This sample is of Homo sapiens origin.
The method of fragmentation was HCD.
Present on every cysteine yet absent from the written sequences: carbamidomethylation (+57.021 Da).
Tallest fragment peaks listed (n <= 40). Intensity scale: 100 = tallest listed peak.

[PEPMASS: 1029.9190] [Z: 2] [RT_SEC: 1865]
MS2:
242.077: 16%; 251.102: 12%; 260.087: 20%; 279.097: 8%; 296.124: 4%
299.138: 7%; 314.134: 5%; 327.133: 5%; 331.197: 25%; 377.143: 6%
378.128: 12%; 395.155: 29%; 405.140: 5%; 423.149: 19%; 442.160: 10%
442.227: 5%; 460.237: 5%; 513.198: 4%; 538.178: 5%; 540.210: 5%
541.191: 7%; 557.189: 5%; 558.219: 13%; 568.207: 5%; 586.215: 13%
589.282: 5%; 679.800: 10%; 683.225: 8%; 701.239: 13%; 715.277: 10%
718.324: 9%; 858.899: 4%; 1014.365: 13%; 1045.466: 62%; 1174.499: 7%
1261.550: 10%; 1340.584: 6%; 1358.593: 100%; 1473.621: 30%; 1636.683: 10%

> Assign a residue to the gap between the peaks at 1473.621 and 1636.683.
The gap is 163.062, which matches tyrosine (Y), residue mass 163.063.

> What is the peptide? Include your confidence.
GSDYYDPSEPTEEEEPSK
Probability: 99%

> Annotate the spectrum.
1358.59 (y12); 1045.47 (y9); 1473.62 (y13); 395.16 (a4); 331.20 (y3); 260.09 (b3); 423.15 (b4); 242.08 (b3-H2O); 586.22 (b5); 701.24 (b6); 1014.37 (b9); 558.22 (a5); 251.10 (int. DY-CO); 715.28 (int. PTEEEE); 442.16 (int. DYY); 679.80 (y12++); 1261.55 (y11); 1636.68 (y14); 718.32 (y6); 279.10 (int. DY); 683.23 (b6-H2O); 299.14 (int. YY-CO); 1174.50 (y10); 1340.58 (y12-H2O); 460.24 (y4); 568.21 (b5-H2O); 327.13 (int. YY); 314.13 (int. PSE); 405.14 (b4-H2O); 589.28 (y5); 442.23 (y4-H2O); 557.19 (int. DYYD); 296.12 (int. PSE-H2O)

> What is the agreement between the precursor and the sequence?
With a calculated m/z of 1029.9186, the error comes to +0.4 ppm.

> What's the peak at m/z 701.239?
mz=701.239; ion=b6; description=the first 6 residues (GSDYYD), charge 1+